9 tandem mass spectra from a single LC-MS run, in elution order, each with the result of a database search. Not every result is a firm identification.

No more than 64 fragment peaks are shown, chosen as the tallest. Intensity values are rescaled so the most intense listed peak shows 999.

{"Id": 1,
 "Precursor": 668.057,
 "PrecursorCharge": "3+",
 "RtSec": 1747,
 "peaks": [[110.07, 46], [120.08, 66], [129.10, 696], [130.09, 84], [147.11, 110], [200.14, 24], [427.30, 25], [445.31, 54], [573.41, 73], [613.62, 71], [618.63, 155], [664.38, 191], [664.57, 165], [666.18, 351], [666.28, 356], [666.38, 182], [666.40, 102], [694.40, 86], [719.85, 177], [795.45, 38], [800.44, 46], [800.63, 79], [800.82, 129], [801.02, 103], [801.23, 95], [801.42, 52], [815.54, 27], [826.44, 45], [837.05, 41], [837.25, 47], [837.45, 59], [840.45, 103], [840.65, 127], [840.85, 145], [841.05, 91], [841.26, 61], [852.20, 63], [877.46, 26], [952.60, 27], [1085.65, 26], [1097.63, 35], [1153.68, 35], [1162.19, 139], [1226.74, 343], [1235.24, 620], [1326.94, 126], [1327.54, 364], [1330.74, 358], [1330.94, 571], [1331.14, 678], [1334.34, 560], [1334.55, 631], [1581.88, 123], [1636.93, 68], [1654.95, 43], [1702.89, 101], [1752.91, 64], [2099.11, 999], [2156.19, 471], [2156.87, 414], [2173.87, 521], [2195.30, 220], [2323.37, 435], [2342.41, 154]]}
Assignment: no peptide assigned

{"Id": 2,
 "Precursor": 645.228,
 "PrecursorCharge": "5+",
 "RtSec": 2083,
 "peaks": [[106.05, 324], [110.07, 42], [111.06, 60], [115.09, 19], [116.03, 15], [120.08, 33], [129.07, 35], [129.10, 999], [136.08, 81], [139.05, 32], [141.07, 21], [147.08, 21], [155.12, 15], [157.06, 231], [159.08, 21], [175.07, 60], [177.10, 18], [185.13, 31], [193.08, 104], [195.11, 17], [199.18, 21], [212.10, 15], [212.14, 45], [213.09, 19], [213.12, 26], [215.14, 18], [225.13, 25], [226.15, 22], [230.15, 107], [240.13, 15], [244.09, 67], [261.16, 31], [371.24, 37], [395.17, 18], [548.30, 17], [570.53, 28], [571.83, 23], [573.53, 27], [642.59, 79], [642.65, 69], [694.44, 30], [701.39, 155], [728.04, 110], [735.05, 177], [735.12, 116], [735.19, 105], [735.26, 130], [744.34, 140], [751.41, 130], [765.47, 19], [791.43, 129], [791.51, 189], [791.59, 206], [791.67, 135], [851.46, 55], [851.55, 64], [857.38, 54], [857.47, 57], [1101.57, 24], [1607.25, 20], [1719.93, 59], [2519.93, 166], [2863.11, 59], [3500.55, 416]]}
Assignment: unassigned

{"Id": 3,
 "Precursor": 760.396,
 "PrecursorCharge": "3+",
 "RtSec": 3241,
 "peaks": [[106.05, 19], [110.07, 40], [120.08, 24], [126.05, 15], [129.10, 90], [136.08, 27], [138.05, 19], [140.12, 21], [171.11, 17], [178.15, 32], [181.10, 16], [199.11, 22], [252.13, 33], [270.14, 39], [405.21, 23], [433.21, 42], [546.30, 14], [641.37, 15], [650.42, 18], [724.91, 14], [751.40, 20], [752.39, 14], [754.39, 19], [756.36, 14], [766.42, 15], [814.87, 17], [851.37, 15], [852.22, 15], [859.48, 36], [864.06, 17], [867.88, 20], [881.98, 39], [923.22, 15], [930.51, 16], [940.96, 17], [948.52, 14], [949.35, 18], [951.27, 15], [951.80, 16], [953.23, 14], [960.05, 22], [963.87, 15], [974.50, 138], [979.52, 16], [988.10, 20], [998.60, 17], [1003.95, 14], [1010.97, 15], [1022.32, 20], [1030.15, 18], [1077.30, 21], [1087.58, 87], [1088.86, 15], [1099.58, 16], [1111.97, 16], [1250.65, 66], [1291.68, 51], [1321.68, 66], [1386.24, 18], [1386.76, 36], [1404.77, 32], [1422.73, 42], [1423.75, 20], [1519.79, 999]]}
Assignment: not identified

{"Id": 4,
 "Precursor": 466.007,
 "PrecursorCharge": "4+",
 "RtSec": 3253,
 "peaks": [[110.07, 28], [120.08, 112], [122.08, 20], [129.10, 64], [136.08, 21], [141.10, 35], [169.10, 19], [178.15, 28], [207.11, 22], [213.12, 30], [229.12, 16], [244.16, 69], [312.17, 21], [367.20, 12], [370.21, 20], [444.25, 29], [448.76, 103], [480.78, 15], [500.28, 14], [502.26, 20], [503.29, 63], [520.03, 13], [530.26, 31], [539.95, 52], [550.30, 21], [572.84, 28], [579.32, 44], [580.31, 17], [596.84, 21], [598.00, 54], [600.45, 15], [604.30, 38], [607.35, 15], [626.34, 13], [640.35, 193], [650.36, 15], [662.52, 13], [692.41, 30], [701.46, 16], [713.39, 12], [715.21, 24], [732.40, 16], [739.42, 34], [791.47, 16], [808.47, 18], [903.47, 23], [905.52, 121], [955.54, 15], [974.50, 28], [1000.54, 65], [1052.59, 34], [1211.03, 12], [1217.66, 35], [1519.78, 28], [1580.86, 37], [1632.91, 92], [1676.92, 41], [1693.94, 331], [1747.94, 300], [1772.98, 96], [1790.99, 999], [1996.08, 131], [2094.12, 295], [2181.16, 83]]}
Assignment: no peptide assigned

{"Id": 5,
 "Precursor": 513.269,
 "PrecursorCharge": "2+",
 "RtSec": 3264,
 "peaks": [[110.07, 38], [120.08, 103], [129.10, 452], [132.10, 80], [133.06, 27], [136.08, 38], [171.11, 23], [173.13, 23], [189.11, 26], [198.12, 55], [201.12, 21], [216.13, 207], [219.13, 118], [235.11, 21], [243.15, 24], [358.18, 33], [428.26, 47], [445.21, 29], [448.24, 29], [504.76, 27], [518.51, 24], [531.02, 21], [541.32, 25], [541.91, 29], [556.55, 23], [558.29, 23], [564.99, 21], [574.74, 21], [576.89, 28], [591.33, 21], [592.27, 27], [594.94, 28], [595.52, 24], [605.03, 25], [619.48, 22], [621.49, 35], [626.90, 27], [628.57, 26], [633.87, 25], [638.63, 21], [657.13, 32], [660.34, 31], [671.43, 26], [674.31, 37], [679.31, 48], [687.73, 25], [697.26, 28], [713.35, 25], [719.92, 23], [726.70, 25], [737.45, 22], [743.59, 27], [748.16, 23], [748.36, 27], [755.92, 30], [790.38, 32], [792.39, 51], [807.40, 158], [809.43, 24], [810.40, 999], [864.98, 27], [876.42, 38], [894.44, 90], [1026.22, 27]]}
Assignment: SKPPYSFSL - strong, 90%
Source protein: Forkhead box N2 (FOXN2, A0A3Q1N300)
Annotated peaks: 132.10 (y(1)); 219.13 (y(2)); 713.35 (y(6)); 810.40 (y(7)); 216.13 (b(2)); 660.34 (b(6)); 807.40 (b(7)); 894.44 (b(8)); 201.12 (y(2)-H2O); 792.39 (y(7)-H2O); 198.12 (b(2)-H2O); 790.38 (b(7)-NH3); 876.42 (b(8)-H2O); 504.76 (precursor-NH3++); 235.11 (internal-SF); 358.18 (internal-PPY); 445.21 (internal-PPYS); 592.27 (internal-PPYSF); 679.31 (internal-PPYSFS); 120.08 (imm(F)); 136.08 (imm(Y))

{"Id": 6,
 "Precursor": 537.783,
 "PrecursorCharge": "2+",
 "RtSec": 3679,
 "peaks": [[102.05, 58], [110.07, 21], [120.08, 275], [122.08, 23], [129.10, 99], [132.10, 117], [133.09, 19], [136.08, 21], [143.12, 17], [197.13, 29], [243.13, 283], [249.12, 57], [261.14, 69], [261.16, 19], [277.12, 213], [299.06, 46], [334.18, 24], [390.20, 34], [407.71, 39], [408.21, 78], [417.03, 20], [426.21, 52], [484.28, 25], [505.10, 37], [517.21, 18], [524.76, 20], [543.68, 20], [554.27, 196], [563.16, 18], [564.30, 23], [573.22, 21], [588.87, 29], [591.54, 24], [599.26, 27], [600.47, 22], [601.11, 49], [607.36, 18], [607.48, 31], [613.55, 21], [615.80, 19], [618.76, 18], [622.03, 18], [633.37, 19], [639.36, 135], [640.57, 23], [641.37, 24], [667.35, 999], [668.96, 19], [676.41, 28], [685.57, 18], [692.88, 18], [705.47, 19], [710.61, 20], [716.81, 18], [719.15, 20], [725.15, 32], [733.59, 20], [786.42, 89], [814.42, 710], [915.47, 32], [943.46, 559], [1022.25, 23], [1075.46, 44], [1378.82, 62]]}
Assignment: RGPDGAIFEL - strong, 95%
Source protein: Protoporphyrinogen oxidase (PPOX, P56602)
Annotated peaks: 132.10 (y(1)); 261.14 (y(2)); 408.21 (y(3)); 426.21 (b(4)); 554.27 (b(6)); 667.35 (b(7)); 334.18 (b(7)++); 814.42 (b(8)); 407.71 (b(8)++); 943.46 (b(9)); 243.13 (y(2)-H2O); 390.20 (y(3)-H2O); 639.36 (a(7)); 786.42 (a(8)); 915.47 (a(9)); 249.12 (internal-FE-CO); 261.16 (internal-IF); 277.12 (internal-FE); 102.05 (imm(E)); 120.08 (imm(F))

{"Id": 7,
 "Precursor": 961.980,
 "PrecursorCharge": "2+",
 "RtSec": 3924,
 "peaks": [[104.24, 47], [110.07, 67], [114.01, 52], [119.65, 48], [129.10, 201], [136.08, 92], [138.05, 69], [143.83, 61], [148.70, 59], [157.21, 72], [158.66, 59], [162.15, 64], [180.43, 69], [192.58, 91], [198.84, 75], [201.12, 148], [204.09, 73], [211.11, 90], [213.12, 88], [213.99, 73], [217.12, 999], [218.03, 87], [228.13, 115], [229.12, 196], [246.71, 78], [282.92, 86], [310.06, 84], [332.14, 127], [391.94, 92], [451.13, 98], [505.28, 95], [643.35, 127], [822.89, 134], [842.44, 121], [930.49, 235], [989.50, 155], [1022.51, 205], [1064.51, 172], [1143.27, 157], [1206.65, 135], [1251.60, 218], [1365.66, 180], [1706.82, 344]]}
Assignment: EVLNFDFQAKAQLSDPT - strong, 90%
Source protein: Apolipoprotein B (APOB, E1BNR0)
Annotated peaks: 217.12 (y(2)); 332.14 (y(3)); 930.49 (y(9)); 229.12 (b(2)); 1064.51 (b(9)); 1706.82 (b(15)); 842.44 (y(8)-NH3); 211.11 (b(2)-H2O); 201.12 (a(2)); 228.13 (internal-LN)

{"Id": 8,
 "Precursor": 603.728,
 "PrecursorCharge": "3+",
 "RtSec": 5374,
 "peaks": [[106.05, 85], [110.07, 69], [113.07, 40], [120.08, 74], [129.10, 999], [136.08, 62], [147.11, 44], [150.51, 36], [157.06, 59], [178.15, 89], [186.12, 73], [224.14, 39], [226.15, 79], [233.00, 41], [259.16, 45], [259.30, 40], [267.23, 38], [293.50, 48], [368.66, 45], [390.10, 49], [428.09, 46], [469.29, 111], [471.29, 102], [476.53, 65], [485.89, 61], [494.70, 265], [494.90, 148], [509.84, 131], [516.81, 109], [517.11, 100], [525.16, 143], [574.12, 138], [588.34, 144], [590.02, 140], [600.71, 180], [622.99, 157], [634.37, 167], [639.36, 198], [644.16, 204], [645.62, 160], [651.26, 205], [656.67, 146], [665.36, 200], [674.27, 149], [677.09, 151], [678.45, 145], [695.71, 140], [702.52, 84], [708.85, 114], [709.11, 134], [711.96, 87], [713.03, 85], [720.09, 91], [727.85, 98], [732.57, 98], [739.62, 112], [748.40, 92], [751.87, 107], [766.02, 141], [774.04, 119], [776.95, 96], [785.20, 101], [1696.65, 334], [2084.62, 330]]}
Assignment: none found

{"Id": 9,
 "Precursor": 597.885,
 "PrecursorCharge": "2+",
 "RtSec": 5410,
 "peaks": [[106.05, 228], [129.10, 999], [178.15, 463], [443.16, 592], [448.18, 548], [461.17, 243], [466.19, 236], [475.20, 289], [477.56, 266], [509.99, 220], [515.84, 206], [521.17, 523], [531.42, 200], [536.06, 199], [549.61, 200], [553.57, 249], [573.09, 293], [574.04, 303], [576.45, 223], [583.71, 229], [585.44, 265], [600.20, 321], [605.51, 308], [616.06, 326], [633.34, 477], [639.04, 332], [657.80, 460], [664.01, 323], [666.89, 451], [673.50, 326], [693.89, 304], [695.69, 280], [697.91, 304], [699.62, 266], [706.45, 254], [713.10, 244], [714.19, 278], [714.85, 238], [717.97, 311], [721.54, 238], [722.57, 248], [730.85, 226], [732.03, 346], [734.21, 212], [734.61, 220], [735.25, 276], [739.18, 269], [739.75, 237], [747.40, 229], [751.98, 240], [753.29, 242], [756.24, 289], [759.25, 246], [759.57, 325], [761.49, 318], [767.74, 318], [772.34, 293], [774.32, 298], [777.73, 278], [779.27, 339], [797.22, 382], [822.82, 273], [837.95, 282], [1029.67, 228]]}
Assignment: unassigned

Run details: Organism(s): Bos taurus. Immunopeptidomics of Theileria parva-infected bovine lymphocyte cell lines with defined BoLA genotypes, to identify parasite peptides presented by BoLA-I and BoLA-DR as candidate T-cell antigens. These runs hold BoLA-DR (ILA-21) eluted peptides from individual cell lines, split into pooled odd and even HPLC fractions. No protease was used to prepare these peptides.